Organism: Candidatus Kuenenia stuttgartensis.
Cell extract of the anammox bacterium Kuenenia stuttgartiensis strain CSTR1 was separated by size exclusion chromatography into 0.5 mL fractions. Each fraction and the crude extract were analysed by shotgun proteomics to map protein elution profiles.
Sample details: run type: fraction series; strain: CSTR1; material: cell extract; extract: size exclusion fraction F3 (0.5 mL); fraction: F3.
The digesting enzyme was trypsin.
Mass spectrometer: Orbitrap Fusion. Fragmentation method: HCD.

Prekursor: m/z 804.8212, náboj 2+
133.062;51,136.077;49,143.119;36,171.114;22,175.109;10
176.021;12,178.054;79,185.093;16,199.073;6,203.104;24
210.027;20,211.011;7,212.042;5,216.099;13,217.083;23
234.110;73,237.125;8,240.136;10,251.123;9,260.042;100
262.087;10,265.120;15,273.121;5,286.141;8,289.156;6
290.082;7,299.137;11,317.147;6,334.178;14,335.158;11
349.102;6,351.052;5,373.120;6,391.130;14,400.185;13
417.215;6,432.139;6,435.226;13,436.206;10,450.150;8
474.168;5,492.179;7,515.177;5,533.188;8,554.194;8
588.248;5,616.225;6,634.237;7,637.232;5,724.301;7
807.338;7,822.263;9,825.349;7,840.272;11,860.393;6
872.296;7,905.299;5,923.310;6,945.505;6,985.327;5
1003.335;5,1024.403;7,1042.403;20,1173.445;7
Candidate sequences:
- AVYTC(+57.02)ETC(+57.02)GMTTTN	firm, 99%
Modified residues: carbamidomethylation on C5 and carbamidomethylation on C8; Chemical formula: C63H101N17O26S3; Precursor mass error: +0.8 ppm; Share of listed intensity explained: 55%; Taxon: Kuenenia stuttgartiensis; Observed mass: 1607.628 Da; Peptide ends: one end was not made by the enzyme; Stretches of unproven order: A1-V2, C5-E6, C8-G9
Marked peaks:
234.110	y2
133.062	y1
136.077	imm(Y)
143.119	a2
203.104	int. TT
217.083	y2-NH3
171.114	b2
1042.403	b9
185.093	int. TT-H2O
265.120	int. YT
334.178	b3
391.130	int. TC(+57.02)E
435.226	b4
216.099	y2-H2O
335.158	y3
175.109	int. TT-CO
436.206	y4
262.087	int. TC(+57.02)
450.150	int. TC(+57.02)GM
237.125	int. YT-CO
554.194	int. YTC(+57.02)E
807.338	b7-H2O
290.082	int. C(+57.02)E
492.179	int. TC(+57.02)ET
1173.445	b10
724.301	b6
825.349	b7
417.215	b4-H2O
349.102	int. C(+57.02)GM
373.120	int. TC(+57.02)E-H2O
317.147	y3-H2O